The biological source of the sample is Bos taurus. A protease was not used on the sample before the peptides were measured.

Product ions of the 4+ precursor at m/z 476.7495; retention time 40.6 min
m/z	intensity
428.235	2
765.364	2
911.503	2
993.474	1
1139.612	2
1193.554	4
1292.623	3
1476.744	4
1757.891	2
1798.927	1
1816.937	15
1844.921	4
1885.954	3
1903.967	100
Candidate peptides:
- RRDAIVAELDREMSRS, probability 0.90
Mods: none
Theoretical neutral mass: 1902.9694 Da
Mass error: -0.3 ppm
Matched intensity: 84%
Cleavages seen: 6 of 15
Precursor neutral mass: 1902.969 Da
Stretches of unproven order: R1-D3, A4-I5, A7-E8, L9-D10, R11-R15
What each peak is: {"prec": 1903.967, "y13": 1476.744, "y10": 1193.554, "y11": 1292.623, "b3": 428.235, "b8": 911.503, "b10": 1139.612, "y6": 765.364, "b15": 1798.927, "y8": 993.474}